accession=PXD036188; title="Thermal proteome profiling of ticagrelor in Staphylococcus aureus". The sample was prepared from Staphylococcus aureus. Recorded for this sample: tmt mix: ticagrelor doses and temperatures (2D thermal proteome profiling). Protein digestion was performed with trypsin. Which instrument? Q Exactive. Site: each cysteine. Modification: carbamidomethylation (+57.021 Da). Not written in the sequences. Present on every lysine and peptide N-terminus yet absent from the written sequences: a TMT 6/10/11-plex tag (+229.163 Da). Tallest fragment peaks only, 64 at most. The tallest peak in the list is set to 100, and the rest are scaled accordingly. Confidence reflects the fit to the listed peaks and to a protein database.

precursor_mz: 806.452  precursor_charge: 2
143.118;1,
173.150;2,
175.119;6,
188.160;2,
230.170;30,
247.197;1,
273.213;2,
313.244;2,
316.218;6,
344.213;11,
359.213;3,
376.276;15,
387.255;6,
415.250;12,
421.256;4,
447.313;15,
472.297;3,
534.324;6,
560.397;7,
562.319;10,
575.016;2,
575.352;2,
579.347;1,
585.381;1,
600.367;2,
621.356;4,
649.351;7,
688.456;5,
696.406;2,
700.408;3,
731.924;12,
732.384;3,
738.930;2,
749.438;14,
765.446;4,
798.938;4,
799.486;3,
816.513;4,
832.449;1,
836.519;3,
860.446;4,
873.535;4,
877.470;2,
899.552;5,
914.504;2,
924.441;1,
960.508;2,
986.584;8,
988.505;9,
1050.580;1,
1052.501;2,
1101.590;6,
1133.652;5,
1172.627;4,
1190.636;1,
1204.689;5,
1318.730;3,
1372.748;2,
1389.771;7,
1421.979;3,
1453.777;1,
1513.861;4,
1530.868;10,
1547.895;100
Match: NAFSM(+15.99)QQIAK
Probability correct: 99%
Mods: oxidation on M5 | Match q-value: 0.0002 | Measured neutral mass: 1610.889 Da
Marked peaks:
143.118;1 = ?,
173.150;2 = ?,
175.119;6 = ?,
188.160;2 = ?,
230.170;30 = intact tag,
247.197;1 = ?,
273.213;2 = ?,
313.244;2 = ?,
316.218;6 = a1,
344.213;11 = b1,
359.213;3 = ?,
376.276;15 = y1,
387.255;6 = a2,
415.250;12 = b2,
421.256;4 = ?,
447.313;15 = y2,
472.297;3 = ?,
534.324;6 = a3,
560.397;7 = y3,
562.319;10 = b3,
575.016;2 = ?,
575.352;2 = ?,
579.347;1 = ?,
585.381;1 = ?,
600.367;2 = ?,
621.356;4 = a4,
649.351;7 = b4,
688.456;5 = y4,
696.406;2 = ?,
700.408;3 = ?,
731.924;12 = ?,
732.384;3 = b5-64,
738.930;2 = ?,
749.438;14 = ?,
765.446;4 = ?,
798.938;4 = ?,
799.486;3 = y5-17,
816.513;4 = y5,
832.449;1 = ?,
836.519;3 = ?,
860.446;4 = b6-64,
873.535;4 = ?,
877.470;2 = ?,
899.552;5 = y6-64,
914.504;2 = ?,
924.441;1 = b6,
960.508;2 = ?,
986.584;8 = y7-64,
988.505;9 = b7-64,
1050.580;1 = y7,
1052.501;2 = b7,
1101.590;6 = b8-64,
1133.652;5 = y8-64,
1172.627;4 = b9-64,
1190.636;1 = ?,
1204.689;5 = y9-64,
1318.730;3 = ?,
1372.748;2 = ?,
1389.771;7 = ?,
1421.979;3 = ?,
1453.777;1 = ?,
1513.861;4 = ?,
1530.868;10 = ?,
1547.895;100 = ?